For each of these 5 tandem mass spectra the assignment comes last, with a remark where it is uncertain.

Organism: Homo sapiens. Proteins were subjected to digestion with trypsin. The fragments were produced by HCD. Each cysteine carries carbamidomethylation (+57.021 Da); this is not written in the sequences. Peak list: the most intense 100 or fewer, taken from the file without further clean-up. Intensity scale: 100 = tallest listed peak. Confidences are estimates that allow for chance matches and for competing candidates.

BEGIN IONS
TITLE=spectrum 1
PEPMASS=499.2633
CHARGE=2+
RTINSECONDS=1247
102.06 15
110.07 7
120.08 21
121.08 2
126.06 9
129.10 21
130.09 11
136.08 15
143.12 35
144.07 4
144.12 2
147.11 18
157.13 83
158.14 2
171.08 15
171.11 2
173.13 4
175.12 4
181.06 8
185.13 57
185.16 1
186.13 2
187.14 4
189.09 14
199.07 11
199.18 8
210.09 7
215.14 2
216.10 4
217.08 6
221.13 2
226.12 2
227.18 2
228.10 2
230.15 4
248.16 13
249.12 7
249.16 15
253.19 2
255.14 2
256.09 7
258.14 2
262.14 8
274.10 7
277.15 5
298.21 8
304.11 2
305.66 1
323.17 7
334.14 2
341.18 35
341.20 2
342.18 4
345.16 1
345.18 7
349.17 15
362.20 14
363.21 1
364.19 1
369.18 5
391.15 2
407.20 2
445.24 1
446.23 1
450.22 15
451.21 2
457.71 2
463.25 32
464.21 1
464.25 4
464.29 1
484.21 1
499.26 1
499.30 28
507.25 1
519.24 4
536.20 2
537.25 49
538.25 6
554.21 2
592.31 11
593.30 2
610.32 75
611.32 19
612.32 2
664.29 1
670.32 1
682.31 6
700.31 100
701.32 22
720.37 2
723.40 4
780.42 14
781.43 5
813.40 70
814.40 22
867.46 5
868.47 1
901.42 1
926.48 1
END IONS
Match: ALIYSTSN(+0.98)K (near certain)
Bond coverage: 8 of 8; Protein's organism: Homo sapiens; Residues the ladder does not order: none
Fragment ions: 147.11 (y1), 262.14 (y2), 349.17 (y3), 450.22 (y4), 537.25 (y5), 700.31 (y6), 813.40 (y7), 407.20 (y7++), 926.48 (y8), 185.13 (b2), 298.21 (b3), 129.10 (y1-H2O), 130.09 (y1-NH3), 519.24 (y5-H2O), 682.31 (y6-H2O), 157.13 (a2), 499.26 (p++), 171.08 (ST-H2O internal), 189.09 (ST internal), 199.18 (LI-CO internal), 227.18 (LI internal), 249.16 (IY-CO internal), 277.15 (IY internal), 304.11 (TSN(+0.98) internal), 364.19 (IYS internal), 391.15 (STSN(+0.98) internal), 136.08 (immonium Y), 158.14 (a2 isotope), 186.13 (b2 isotope), 538.25 (y5 isotope), 701.32 (y6 isotope), 814.40 (y7 isotope)

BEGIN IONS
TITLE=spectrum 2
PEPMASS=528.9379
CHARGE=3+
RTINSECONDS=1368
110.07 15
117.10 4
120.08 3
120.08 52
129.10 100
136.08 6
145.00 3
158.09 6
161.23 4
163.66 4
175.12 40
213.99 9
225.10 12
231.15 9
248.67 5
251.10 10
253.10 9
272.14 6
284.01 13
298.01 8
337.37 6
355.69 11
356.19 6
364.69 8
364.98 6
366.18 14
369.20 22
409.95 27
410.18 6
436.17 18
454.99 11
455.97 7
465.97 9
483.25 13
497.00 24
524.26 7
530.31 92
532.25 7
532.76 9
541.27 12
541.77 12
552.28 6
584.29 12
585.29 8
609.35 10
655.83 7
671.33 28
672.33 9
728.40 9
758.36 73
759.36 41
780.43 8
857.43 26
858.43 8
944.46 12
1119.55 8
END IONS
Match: FKLDHSVSSTNGHR (near certain)
Bond coverage: 9 of 13; Protein's organism: Homo sapiens; Residues the ladder does not order: F1-D4, G12-H13
Fragment ions: 175.12 (y1), 369.20 (y3), 483.25 (y4), 584.29 (y5), 671.33 (y6), 758.36 (y7), 857.43 (y8), 944.46 (y9), 541.27 (y10++), 364.69 (b6++), 158.09 (y1-NH3), 532.25 (y10-H2O++), 355.69 (b6-H2O++), 225.10 (HS internal), 253.10 (DH internal), 366.18 (LDH internal), 410.18 (TNGH internal), 110.07 (immonium H), 120.08 (immonium F), 356.19 (b6-H2O++ isotope), 532.76 (y10-H2O++ isotope), 541.77 (y10++ isotope), 585.29 (y5 isotope), 672.33 (y6 isotope), 759.36 (y7 isotope), 858.43 (y8 isotope)

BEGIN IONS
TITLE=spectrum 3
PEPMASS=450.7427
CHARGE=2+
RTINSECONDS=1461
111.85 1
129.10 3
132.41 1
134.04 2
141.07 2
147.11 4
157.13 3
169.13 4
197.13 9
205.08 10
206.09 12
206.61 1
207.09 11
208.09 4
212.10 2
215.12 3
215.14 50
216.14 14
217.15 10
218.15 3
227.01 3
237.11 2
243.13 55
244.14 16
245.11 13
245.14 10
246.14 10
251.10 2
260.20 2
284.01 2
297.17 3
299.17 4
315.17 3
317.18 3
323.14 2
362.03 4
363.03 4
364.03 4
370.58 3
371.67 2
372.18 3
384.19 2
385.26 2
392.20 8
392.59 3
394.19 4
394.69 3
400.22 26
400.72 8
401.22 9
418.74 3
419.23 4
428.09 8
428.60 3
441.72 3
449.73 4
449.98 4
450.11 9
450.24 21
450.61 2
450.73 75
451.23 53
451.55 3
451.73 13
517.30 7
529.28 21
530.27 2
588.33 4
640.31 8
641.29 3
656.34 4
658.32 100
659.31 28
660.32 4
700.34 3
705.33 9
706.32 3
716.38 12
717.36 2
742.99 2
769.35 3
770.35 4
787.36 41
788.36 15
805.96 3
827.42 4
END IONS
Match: LEEQ(+0.98)RPK (long shot)
Fragment ions: 147.11 (y1), 243.13 (b2), 372.18 (b3), 129.10 (y1-H2O), 215.14 (a2), 216.14 (a2 isotope), 244.14 (b2 isotope)

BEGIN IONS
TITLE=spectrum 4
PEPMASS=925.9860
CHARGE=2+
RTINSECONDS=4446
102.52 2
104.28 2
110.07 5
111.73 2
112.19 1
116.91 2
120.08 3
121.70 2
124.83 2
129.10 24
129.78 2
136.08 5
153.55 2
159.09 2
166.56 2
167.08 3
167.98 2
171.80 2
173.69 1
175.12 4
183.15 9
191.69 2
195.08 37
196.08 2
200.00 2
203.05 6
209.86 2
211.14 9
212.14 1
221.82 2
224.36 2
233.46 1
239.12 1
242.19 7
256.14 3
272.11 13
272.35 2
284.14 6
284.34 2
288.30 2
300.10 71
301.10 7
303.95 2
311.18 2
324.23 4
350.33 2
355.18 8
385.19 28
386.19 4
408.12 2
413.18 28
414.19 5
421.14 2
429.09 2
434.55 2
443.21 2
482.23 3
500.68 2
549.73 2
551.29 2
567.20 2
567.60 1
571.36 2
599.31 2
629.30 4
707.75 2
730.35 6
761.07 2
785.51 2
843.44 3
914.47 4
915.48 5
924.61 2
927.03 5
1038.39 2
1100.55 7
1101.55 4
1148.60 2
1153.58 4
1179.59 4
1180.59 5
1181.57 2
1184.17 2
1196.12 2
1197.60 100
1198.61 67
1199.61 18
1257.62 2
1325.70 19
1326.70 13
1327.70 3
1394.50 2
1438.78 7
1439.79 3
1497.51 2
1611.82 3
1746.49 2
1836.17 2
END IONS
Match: (+42.01)-CPLLKPWALTFSYGR (near certain)
Bond coverage: 12 of 14; Protein's organism: Homo sapiens; Residues the ladder does not order: S12-G14
Fragment ions: 175.12 (y1), 482.23 (y4), 629.30 (y5), 730.35 (y6), 843.44 (y7), 914.47 (y8), 1100.55 (y9), 1197.60 (y10), 599.31 (y10++), 1325.70 (y11), 1438.78 (y12), 203.05 (b1), 300.10 (b2), 413.18 (b3), 1179.59 (y10-H2O), 272.11 (a2), 385.19 (a3), 183.15 (PL-CO internal), 211.14 (PL internal), 242.19 (LK internal), 256.14 (PW-CO internal), 284.14 (PW internal), 324.23 (PLL internal), 355.18 (PWA internal), 120.08 (immonium F), 136.08 (immonium Y), 159.09 (immonium W), 301.10 (b2 isotope), 386.19 (a3 isotope), 414.19 (b3 isotope), 915.48 (y8 isotope), 1101.55 (y9 isotope), 1180.59 (y10-H2O isotope), 1198.61 (y10 isotope), 1199.61 (y10 2nd isotope), 1326.70 (y11 isotope), 1327.70 (y11 2nd isotope)

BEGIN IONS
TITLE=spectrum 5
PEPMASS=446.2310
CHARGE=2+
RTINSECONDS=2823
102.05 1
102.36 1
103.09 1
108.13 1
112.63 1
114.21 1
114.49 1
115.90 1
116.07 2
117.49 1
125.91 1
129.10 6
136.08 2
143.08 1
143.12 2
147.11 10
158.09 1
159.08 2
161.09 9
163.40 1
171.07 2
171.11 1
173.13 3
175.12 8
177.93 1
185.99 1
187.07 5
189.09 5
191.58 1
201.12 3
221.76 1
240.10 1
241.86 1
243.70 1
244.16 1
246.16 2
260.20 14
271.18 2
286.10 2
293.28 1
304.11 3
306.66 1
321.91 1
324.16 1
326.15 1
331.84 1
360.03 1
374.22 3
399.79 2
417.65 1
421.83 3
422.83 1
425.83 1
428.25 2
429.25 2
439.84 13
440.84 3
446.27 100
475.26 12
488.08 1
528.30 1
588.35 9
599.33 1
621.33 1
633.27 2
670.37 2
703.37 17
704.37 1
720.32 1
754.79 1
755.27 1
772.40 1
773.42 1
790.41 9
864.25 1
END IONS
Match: TSDITQAR (near certain)
Bond coverage: 7 of 7; Protein's organism: Homo sapiens; Residues the ladder does not order: none
Fragment ions: 175.12 (y1), 246.16 (y2), 374.22 (y3), 475.26 (y4), 588.35 (y5), 703.37 (y6), 790.41 (y7), 189.09 (b2), 304.11 (b3), 158.09 (y1-NH3), 772.40 (y7-H2O), 171.07 (b2-H2O), 286.10 (b3-H2O), 161.09 (a2), 704.37 (y6 isotope)